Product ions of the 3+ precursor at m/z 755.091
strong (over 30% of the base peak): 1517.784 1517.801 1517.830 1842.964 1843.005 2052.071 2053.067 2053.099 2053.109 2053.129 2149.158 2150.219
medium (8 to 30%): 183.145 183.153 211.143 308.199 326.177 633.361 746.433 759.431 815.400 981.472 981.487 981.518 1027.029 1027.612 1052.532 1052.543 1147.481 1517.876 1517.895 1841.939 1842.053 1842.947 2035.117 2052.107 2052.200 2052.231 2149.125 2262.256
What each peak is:
ion	m/z
y10	981.47
y11 +A	1052.53
y15	1517.83
y18 +PLD	1842.96
y20 +PL	2053.13
b2 +LP	211.14
b3 +P	308.20
b7	746.43
y20-H2O	2035.12
internal-PPLPLD	633.36
Suggested sequence: LPPLPLDPVLRAPGGRPAPSQD
Confidence: 90%
Modifications: none | Intensity explained: 26% | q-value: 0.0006 | Protein match: Solute carrier family 38 member 10 (SLC38A10, Q9HBR0) | Measured neutral mass: 2262.251 Da | Order not fixed by the main ion series: L1-P2, P5-D7, P8-R11, P13-D22

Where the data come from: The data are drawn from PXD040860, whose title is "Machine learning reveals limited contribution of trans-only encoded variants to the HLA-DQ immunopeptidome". Species sampled: Homo sapiens. HLA-DQ-bound peptides were purified with an HLA-DQ-specific antibody from 16 HLA-homozygous B lymphoblastoid cell lines covering 14 frequent HLA-DQ molecules. The data were used to train and evaluate a peptide presentation predictor and to test whether trans-only HLA-DQ alpha/beta variants contribute to the HLA-DQ immunopeptidome. Each cell line's eluate was fractionated by reversed-phase HPLC, and each fraction was run separately. Recorded for this sample: run type: fraction series; strain: IHW09090; material: HLA-homozygous B lymphoblastoid cells; medium: RPMI with 15% fetal bovine serum and sodium pyruvate; extract: HLA-DQ-bound peptides (SPVL3 antibody affinity eluate); fraction: RP-HPLC fraction 23. No protease step here; the peptides were measured undigested. MS instrument: TripleTOF 5600.